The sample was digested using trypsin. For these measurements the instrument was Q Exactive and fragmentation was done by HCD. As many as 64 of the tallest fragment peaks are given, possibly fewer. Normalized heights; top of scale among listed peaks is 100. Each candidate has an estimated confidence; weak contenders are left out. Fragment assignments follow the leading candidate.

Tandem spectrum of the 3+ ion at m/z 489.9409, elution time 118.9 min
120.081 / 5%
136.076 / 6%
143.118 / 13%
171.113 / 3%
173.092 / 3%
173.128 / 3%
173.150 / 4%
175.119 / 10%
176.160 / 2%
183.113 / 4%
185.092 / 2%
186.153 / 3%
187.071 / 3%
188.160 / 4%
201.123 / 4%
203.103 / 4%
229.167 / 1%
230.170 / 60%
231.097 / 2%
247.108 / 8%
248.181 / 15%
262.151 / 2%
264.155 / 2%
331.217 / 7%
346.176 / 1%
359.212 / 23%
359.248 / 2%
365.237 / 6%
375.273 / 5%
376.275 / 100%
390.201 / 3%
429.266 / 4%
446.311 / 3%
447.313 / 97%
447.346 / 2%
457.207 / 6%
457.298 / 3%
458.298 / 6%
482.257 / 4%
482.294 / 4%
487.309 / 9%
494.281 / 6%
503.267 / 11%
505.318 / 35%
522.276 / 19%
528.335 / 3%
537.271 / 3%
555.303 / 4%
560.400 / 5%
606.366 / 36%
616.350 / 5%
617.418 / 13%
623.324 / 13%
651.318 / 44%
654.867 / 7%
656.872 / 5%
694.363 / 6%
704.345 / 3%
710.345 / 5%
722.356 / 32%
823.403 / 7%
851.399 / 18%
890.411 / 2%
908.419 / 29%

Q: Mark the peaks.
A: 376.275: y1; 447.313: y2; 560.400: y3; 617.418: y4; 555.303: y8^2+; 359.212: b1; 522.276: b2; 651.318: b3; 722.356: b4; 851.399: b5; 908.419: b6; 359.248: y1-NH3; 704.345: b4-H2O; 890.411: b6-H2O; 331.217: a1; 494.281: a2; 623.324: a3; 694.363: a4; 823.403: a5; 143.118: int(GI-CO); 171.113: int(GI); 187.071: int(EG); 136.076: immonium Y; 230.170: tag ion

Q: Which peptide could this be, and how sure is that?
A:
- (+229.16)-EYEAEGIAK(+229.16) (0.99)

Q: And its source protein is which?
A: Methylcrotonoyl-CoA carboxylase beta chain, mitochondrial (MCCC2, Q9HCC0), residues 412 to 420.

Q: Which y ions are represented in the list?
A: y1, y2, y3, y4 and y8.

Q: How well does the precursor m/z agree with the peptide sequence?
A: The mass error is -0.9 ppm, as the calculated m/z is 489.9414.